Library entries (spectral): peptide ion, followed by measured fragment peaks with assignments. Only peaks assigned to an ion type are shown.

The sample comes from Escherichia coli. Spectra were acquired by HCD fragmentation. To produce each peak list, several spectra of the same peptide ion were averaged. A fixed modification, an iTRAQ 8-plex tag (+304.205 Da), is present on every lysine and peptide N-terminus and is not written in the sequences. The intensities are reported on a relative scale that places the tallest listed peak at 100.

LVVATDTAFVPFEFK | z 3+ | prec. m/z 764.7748
102.056   19% [immonium E], 305.212   42% [cleaved tag], 374.174   25% [int(PFE)], 418.297   71% [b1], 451.319   94% [y1], 486.283   29% [y5²⁺], 517.367   74% [b2], 598.390   53% [y2], 616.438   67% [b3], 687.476   59% [b4]
727.435   31% [y3], 788.523   16% [b5], 874.500   21% [y4], 903.550   30% [b6], 971.556   100% [y5], 986.589   26% [b7-H2O], 1004.599   21% [b7], 1057.626   24% [b8-H2O], 1075.637   55% [b8], 1222.709   27% [b9]
P(correct): 99%

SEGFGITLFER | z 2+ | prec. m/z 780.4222
102.056   11% [immonium E], 158.094   12% [y1-NH3], 175.120   100% [y1], 254.152   7% [int(GIT-H2O)], 272.163   6% [int(GIT)], 287.137   10% [y2-NH3], 304.163   11% [y2], 305.212   19% [cleaved tag], 392.245   24% [b1], 434.207   15% [y3-NH3]
451.233   10% [y3], 493.294   8% [a2], 503.279   6% [b2-H2O], 521.289   17% [b2], 564.318   8% [y4], 578.314   10% [b3], 648.347   6% [y5-NH3], 665.372   13% [y5], 697.389   6% [a4], 725.379   12% [b4]
771.420   15% [precursor-H2O²⁺], 778.456   5% [y6], 782.402   23% [b5], 835.474   17% [y7], 867.501   6% [a6], 895.485   12% [b6], 978.528   9% [b7-H2O], 982.540   9% [y8], 996.536   12% [b7], 1039.567   40% [y9]
1168.611   23% [y10]
P(correct): 99%

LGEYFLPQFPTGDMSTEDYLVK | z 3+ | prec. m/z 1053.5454
101.072   22% [immonium Q], 102.056   7% [immonium E], 104.054   9% [immonium M], 136.076   33% [immonium Y], 305.211   40% [cleaved tag], 371.158   31% [int(PTGD)], 373.191   9% [int(PQF)], 418.295   36% [b1], 451.319   100% [y1], 550.393   34% [y2]
604.363   21% [b3], 663.469   9% [y3], 739.428   7% [a4], 767.422   45% [b4], 826.540   7% [y4], 880.463   6% [y13²⁺], 886.503   10% [a5], 914.500   75% [b5], 1027.579   92% [b6], 1171.646   8% [y7]
1258.670   7% [y8], 1399.751   7% [b9]
P(correct): 99%